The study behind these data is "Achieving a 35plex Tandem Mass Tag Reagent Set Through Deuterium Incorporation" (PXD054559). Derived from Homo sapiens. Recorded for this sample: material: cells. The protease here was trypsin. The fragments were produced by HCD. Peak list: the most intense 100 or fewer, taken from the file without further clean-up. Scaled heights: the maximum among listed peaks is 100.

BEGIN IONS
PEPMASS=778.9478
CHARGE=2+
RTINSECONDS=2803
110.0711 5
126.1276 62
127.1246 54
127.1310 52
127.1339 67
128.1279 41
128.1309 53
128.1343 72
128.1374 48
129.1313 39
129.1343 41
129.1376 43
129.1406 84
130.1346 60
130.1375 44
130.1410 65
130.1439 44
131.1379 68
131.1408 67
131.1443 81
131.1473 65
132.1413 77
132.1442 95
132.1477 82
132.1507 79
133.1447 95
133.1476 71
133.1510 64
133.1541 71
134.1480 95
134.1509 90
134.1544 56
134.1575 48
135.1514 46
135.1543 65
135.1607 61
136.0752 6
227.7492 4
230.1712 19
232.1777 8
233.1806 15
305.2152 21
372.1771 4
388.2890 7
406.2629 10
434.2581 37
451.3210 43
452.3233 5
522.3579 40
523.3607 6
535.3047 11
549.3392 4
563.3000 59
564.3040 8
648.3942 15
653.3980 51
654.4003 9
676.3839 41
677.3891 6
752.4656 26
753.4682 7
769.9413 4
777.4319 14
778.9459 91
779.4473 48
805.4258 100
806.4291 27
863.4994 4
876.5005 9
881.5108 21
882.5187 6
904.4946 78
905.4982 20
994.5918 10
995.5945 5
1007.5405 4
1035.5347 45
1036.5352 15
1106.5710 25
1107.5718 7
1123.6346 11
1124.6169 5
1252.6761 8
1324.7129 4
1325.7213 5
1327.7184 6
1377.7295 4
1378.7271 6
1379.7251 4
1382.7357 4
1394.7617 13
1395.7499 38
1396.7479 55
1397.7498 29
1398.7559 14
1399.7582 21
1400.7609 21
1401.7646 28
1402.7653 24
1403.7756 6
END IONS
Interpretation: (+304.21)-EEIEVMAK(+304.21) [firm, 99%]
Modifications: a TMTpro tag on the N-terminus and a TMTpro tag on K8; Molecular formula: C56[13C]14H119N11[15N]4O21S; Monoisotopic mass: 1555.8777 Da; Intensity explained: 90%; Species: Homo sapiens; Neutral mass: 1555.881 Da
Identified fragments:
reporter ion: 126.1276
reporter ion: 127.1246
reporter ion: 127.1310
reporter ion: 127.1339
reporter ion: 128.1279
reporter ion: 128.1309
reporter ion: 128.1343
reporter ion: 128.1374
reporter ion: 129.1313
reporter ion: 129.1343
reporter ion: 129.1376
reporter ion: 129.1406
reporter ion: 130.1346
reporter ion: 130.1375
reporter ion: 130.1410
reporter ion: 130.1439
reporter ion: 131.1379
reporter ion: 131.1408
reporter ion: 131.1443
reporter ion: 131.1473
reporter ion: 132.1413
reporter ion: 132.1442
reporter ion: 132.1477
reporter ion: 132.1507
reporter ion: 133.1447
reporter ion: 133.1476
reporter ion: 133.1510
reporter ion: 133.1541
reporter ion: 134.1480
reporter ion: 134.1509
reporter ion: 134.1544
reporter ion: 134.1575
reporter ion: 135.1514
reporter ion: 135.1543
reporter ion: 135.1607
tag ion: 305.2152
int EIE: 372.1771
a1+: 406.2629
b1+: 434.2581
y1+: 451.3210
y1+ isotope: 452.3233
y2+: 522.3579
y2+ isotope: 523.3607
a2+: 535.3047
b2+: 563.3000
b2+ isotope: 564.3040
a3+: 648.3942
y3+: 653.3980
y3+ isotope: 654.4003
b3+: 676.3839
b3+ isotope: 677.3891
y4+: 752.4656
y4+ isotope: 753.4682
p-H2O++: 769.9413
a4+: 777.4319
p++: 778.9459
p++ isotope: 779.4473
b4+: 805.4258
b4+ isotope: 806.4291
y5-H2O+: 863.4994
a5+: 876.5005
y5+: 881.5108
y5+ isotope: 882.5187
b5+: 904.4946
b5+ isotope: 905.4982
y6+: 994.5918
y6+ isotope: 995.5945
a6+: 1007.5405
b6+: 1035.5347
b6+ isotope: 1036.5352
b7+: 1106.5710
b7+ isotope: 1107.5718
y7+: 1123.6346